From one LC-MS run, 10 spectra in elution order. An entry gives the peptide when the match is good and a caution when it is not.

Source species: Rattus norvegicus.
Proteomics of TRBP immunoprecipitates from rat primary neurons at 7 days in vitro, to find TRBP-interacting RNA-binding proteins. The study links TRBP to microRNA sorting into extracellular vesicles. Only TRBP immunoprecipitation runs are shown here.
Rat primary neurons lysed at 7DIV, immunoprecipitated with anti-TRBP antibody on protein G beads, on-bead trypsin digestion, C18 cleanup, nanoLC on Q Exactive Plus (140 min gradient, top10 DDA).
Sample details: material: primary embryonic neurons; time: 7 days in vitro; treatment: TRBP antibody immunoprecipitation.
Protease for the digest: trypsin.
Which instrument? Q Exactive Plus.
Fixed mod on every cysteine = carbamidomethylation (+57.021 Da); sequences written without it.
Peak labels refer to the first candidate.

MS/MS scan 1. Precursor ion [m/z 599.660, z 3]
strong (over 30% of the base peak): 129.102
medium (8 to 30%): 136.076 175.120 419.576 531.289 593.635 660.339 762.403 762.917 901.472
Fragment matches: 175.120: y1, 531.289: y4, 660.339: y5, 901.472: y7, 762.917: y13 2+
Possible identities: {"GSKPGKNVQLQENEIR": "90%"}

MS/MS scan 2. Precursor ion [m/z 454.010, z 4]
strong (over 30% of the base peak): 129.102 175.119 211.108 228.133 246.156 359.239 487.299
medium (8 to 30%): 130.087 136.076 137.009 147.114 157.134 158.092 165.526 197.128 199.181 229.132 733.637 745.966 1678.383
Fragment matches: 175.119: y1, 246.156: y2, 359.239: y3, 487.299: y5, 228.133: b2, 158.092: y1-NH3, 229.132: y2-NH3, 211.108: b2-NH3
Possible identities: {"VQLTKKEEELQGALAR": "90%"}
Protein's organism: Rattus norvegicus

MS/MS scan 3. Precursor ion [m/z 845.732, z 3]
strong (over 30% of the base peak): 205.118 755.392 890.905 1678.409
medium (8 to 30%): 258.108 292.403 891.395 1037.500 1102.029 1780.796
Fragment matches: 205.118: y2, 755.392: y7, 1780.796: b17, 890.905: b17 2+, 1037.500: b20 2+, 258.108: int. QE
Possible identities: {"TTGDETGAKVERADGYEPPVQESV": "60%", "something unlisted": "40%"}

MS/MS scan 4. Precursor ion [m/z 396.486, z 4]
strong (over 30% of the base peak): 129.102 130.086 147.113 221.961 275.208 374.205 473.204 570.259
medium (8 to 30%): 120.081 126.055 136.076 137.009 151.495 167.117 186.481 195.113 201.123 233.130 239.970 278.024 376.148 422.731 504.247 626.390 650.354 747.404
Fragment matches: 147.113: y1, 275.208: y2, 650.354: y5, 747.404: y6, 374.205: y6 2+, 422.731: y7 2+, 626.390: b6, 129.102: y1-H2O, 130.086: y1-NH3, 376.148: int. PYD, 473.204: int. PPYD, 504.247: int. PYDK, 570.259: int. PPPYD, 136.076: imm Y
Possible identities: {"LKVLDGIPPPYDKK": "90%"}

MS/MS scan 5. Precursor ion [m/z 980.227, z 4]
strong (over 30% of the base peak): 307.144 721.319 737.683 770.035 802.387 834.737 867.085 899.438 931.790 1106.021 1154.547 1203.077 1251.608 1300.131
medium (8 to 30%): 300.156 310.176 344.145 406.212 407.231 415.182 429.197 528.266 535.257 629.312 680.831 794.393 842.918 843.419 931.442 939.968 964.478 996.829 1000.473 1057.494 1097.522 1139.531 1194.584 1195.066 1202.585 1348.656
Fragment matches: 307.144: y2, 406.212: y3, 535.257: y4, 721.319: y6, 1202.585: y10, 680.831: y12 2+, 1057.494: y19 2+, 1106.021: y20 2+, 737.683: y20 3+, 1154.547: y21 2+, 770.035: y21 3+, 1203.077: y22 2+, 802.387: y22 3+, 1251.608: y23 2+, 834.737: y23 3+, 1300.131: y24 2+, 867.085: y24 3+, 1348.656: y25 2+, 899.438: y25 3+, 931.790: y26 3+, 300.156: b3, 429.197: b4, 528.266: b5, 629.312: b6, 931.442: b9, 344.145: int. DEV, 415.182: int. LDGE
Possible identities: {"ALDEVTSSQPPPPPPPPPPAQEAQESAPRLDGEEVCK": "99%"}
Protein's organism: Rattus norvegicus

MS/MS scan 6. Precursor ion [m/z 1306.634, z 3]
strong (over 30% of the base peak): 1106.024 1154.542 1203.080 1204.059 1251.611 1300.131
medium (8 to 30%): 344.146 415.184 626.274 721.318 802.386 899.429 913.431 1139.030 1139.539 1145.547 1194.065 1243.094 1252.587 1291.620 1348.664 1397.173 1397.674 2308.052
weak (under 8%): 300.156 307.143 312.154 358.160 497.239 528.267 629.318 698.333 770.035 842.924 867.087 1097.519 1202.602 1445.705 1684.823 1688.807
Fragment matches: 307.143: y2, 721.318: y6, 1202.602: y10, 1688.807: y15, 1106.024: y20 2+, 2308.052: y21, 1154.542: y21 2+, 1203.080: y22 2+, 1251.611: y23 2+, 1300.131: y24 2+, 1348.664: y25 2+, 1397.173: y26 2+, 1445.705: y27 2+, 300.156: b3, 528.267: b5, 629.318: b6, 1097.519: y20-NH3 2+, 1145.547: y21-H2O 2+, 1194.065: y22-H2O 2+, 1243.094: y23-NH3 2+, 1291.620: y24-NH3 2+, 698.333: b7-H2O, 913.431: b9-H2O, 344.146: int. DEV, 358.160: int. LDE, 415.184: int. LDGE, 497.239: int. PAQEA, 1397.674: y26 2+ isotope
Possible identities: {"ALDEVTSSQPPPPPPPPPPAQEAQESAPRLDGEEVCK": "90%"}
Protein's organism: Rattus norvegicus

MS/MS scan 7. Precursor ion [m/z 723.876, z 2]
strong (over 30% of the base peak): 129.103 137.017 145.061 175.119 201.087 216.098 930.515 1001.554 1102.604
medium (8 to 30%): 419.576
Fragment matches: 175.119: y1, 930.515: y8, 1001.554: y9, 1102.604: y10, 145.061: b2, 216.098: b3, 201.087: int. AE
Possible identities: {"SGAETATDLVVLDR": "90%"}
Protein's organism: Rattus norvegicus

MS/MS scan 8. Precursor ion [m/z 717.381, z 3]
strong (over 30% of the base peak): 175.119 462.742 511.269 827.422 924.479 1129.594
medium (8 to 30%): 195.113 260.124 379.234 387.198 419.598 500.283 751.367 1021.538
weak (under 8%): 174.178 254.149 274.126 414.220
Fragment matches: 175.119: y1, 387.198: y3, 500.283: y4, 827.422: y7, 414.220: y7 2+, 924.479: y8, 462.742: y8 2+, 1021.538: y9, 511.269: y9 2+, 751.367: b7, 1129.594: b11, 254.149: b3-H2O, 195.113: int. PP, 379.234: int. PPIA
Possible identities: {"ASLENVHPPIAPPPTEIPDR": "90%"}
Protein's organism: Rattus norvegicus

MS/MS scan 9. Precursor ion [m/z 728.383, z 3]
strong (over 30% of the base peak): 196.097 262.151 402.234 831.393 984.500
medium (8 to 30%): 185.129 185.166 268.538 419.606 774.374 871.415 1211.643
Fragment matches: 402.234: y4, 774.374: y8, 831.393: y9, 871.415: b7, 984.500: b8, 185.129: int. LA
Possible identities: {"MRYVASYLLAALGGNSNPSAK": "90%"}

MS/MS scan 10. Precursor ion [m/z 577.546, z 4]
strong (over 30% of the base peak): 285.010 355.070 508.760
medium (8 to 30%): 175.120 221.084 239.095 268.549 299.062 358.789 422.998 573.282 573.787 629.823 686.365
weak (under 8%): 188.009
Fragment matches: 175.120: y1, 508.760: y9 2+, 573.282: y10 2+, 629.823: y11 2+, 686.365: y12 2+, 573.787: y10 2+ isotope
Possible identities: {"NFHVFYQLLEGGEEEALRR": "90%"}
Protein's organism: Rattus norvegicus